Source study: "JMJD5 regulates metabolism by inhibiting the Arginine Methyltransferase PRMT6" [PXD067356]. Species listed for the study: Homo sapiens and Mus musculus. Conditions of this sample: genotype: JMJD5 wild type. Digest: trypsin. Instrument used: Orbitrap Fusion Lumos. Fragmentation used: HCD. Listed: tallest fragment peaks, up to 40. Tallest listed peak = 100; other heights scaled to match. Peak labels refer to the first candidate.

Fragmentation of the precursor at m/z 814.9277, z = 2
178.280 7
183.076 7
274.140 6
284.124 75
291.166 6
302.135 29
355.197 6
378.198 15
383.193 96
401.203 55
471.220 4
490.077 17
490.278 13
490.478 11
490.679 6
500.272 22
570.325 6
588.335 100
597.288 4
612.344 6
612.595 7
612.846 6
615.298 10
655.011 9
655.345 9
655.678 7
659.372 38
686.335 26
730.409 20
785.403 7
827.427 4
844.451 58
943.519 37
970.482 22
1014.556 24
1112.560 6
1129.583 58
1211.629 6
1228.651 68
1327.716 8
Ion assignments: y3+ 291.166, y4+ 378.198, y6+ 588.335, y7+ 659.372, y8+ 730.409, y9+ 844.451, y10+ 943.519, y11+ 1014.556, y12+ 1129.583, y13+ 1228.651, y14+ 1327.716, b3+ 302.135, b4+ 401.203, b5+ 500.272, b6+ 615.298, b7+ 686.335, b8+ 785.403, b10+ 970.482, y6-H2O+ 570.325, y9-NH3+ 827.427, y12-NH3+ 1112.560, y13-NH3+ 1211.629, b2-H2O+ 183.076, b3-H2O+ 284.124, b4-H2O+ 383.193, b6-H2O+ 597.288, a3+ 274.140, internal PLSG 355.197
Peptide call: (ac)-SATVVDAVNAAPLSGSK (confident)
PTMs: acetylation on the N-terminus | Mass error: -0.5 ppm | Bond coverage: 11 of 16 | Taxon: Homo sapiens | Residues whose order the peaks leave open: S1-T3, P12-L13, G15-K17